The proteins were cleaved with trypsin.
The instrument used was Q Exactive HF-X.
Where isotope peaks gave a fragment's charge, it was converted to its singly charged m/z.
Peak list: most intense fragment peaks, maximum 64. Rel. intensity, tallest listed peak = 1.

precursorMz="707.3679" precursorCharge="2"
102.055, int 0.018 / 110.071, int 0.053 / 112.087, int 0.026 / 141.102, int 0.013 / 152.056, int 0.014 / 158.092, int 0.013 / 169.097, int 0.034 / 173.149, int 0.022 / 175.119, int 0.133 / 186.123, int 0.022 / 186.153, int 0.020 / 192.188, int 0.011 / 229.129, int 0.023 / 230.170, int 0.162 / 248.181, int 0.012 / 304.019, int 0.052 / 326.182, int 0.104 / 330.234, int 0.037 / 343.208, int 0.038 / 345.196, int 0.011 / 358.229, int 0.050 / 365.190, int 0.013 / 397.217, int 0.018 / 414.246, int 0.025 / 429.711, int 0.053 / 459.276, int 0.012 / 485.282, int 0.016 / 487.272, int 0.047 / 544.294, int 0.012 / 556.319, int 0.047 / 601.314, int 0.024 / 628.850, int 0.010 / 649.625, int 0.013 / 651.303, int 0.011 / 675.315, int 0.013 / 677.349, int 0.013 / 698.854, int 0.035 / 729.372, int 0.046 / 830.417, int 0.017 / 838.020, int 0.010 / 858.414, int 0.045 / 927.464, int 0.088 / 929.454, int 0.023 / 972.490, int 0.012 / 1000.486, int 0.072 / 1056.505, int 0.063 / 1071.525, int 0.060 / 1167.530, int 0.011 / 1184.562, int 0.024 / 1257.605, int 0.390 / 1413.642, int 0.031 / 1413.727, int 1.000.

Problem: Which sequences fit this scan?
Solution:
  [TMT6plex]-QEGGQEAAAPAR - high, 99%

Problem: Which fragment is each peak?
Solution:
102.055,imm(E)
112.087,imm(R-NH3)
158.092,y1-NH3
175.119,y1
229.129,y2-NH3
230.170,cleaved tag
326.182,y3-NH3
330.234,a1
343.208,y3
358.229,b1
397.217,y4-NH3
414.246,y4
459.276,a2
485.282,y5
487.272,b2
544.294,b3
556.319,y6
601.314,b4
698.854,prec-NH3^2
729.372,b5
830.417,a6
858.414,b6
927.464,y10
929.454,b7
972.490,a8
1000.486,b8
1056.505,y11
1071.525,b9
1413.727,prec